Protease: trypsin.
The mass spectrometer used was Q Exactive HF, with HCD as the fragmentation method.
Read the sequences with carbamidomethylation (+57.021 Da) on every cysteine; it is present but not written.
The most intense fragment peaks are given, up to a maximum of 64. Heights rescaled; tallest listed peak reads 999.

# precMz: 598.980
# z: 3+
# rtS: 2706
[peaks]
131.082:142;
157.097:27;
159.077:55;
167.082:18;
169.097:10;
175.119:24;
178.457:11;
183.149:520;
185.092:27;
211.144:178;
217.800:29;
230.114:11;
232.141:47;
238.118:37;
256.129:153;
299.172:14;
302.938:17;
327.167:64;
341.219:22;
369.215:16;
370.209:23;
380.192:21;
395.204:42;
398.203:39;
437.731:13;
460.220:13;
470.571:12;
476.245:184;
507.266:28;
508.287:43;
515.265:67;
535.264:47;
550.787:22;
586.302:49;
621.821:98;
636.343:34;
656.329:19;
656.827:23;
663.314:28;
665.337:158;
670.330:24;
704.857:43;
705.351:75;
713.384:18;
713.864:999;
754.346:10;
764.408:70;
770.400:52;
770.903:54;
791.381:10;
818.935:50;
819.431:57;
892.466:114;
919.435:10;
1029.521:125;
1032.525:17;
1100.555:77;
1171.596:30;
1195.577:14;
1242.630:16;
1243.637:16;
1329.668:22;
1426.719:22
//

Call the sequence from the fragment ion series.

In neutral form, the 3+ precursor at m/z 598.980 has a mass of 1793.918 Da.

Start at 19.018 (water plus a proton) and follow the y series from the C-terminus:
y1 175.119: +156.101 = R
y2 232.141: +57.022 = G
y3 395.204: +163.063 = Y
y4 508.287: +113.083 = L/I
y5 636.343: +128.056 = Q
y6 764.408: +128.065 = Q
y7 892.466: +128.058 = Q
y8 1029.521: +137.055 = H
y9 1100.555: +71.034 = A
y10 1171.596: +71.041 = A
y11 1242.630: +71.034 = A
y12 1329.668: +87.038 = S
y13 1426.719: +97.051 = P
Beyond the last y ion, up to the whole peptide (MH+): 368.21 = an unread stretch

b series (read from the N-terminus; start 1.007, a proton):
b2 159.077: +158.070 = a gap (could be A + S, or G + T, in either order)
b3 256.129: +97.052 = P
b4 369.215: +113.086 = L/I

Result: <gap 158.070>PLPSAAAHQQQLYGR, incomplete where a mass is shown. L = Leu or Ile.

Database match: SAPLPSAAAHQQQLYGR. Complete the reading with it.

- SA: calculated 158.069, observed 158.070
Calculated mass 1793.917 Da; observed 1793.918 Da.

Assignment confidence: confident, 99%
Explained peaks: 131.082 a2; 157.097 internal-PS-CO; 159.077 b2; 167.082 internal-PS-H2O; 169.097 internal-AP; 175.119 y1; 183.149 internal-PL-CO; 185.092 internal-PS; 211.144 internal-PL; 230.114 internal-SAA; 232.141 y2; 238.118 b3-H2O; 256.129 b3; 327.167 internal-PSAA; 341.219 a4; 369.215 b4; 370.209 internal-QQL; 395.204 y3; 398.203 internal-PSAAA; 507.266 b11-H2O^2; 508.287 y4; 515.265 y8^2; 535.264 internal-PSAAAH; 550.787 y9^2; 586.302 y10^2; 621.821 y11^2; 636.343 y5; 656.329 y12-H2O^2; 656.827 y12-NH3^2; 665.337 y12^2; 704.857 y13-H2O^2; 705.351 y13-NH3^2; 713.864 y13^2; 764.408 y6; 770.400 y14^2; 770.903 y14^2 M+1; 818.935 y15^2; 819.431 y15^2 M+1; 892.466 y7; 1029.521 y8; 1100.555 y9; 1171.596 y10; 1242.630 y11; 1243.637 y11 M+1; 1329.668 y12; 1426.719 y13